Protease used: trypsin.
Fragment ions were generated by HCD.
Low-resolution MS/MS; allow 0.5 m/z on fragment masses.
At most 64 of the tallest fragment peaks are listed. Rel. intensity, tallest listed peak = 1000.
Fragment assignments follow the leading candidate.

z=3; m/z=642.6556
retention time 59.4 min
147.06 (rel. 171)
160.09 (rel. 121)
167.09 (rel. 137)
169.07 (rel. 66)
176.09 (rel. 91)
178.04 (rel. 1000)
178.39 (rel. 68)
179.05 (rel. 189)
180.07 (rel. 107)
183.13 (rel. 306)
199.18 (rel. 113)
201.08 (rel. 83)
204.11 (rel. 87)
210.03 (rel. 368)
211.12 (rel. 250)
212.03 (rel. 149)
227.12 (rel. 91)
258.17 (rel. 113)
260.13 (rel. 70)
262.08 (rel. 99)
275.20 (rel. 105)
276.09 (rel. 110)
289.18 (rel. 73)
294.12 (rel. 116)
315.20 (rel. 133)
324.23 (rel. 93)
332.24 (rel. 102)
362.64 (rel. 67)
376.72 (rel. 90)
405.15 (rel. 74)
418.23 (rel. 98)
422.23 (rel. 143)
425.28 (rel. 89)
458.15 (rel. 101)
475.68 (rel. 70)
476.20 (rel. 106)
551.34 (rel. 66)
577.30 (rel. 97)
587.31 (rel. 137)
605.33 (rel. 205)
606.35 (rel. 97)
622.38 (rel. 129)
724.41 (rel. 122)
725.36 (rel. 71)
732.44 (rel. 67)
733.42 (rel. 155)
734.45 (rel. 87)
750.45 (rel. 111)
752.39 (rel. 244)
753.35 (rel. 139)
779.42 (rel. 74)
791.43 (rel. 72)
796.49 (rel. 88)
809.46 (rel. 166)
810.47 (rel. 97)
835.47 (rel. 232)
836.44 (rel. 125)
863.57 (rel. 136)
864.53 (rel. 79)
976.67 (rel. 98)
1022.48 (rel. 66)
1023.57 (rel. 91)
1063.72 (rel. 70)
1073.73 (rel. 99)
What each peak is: b6 752.39; b7-H2O 835.47; b5 605.33; y1 147.06; y6-NH3 733.42; y3 422.23; b6 iso1 753.35; b5-H2O 587.31; y7 863.57; y5 622.38; b7-H2O iso1 836.44; a6 724.41; y2-NH3 258.17; y6 750.45; y2 275.20; b2 332.24; y9 1073.73; y8 976.67; b5 iso1 606.35; a5 577.30; b6++ 376.72; y6-NH3 iso1 734.45; y7 iso1 864.53; b8++ 475.68; b9 1063.72; y6-H2O 732.44; y4 551.34
Candidate sequences:
1. (+57.02)-HHGSEFTPLLQAEFQK, 25%
2. H(+57.02)HGSEFTPLLQAEFQK, 25%
3. HH(+57.02)GSEFTPLLQAEFQK, 20%
Neutral mass: 1924.945 Da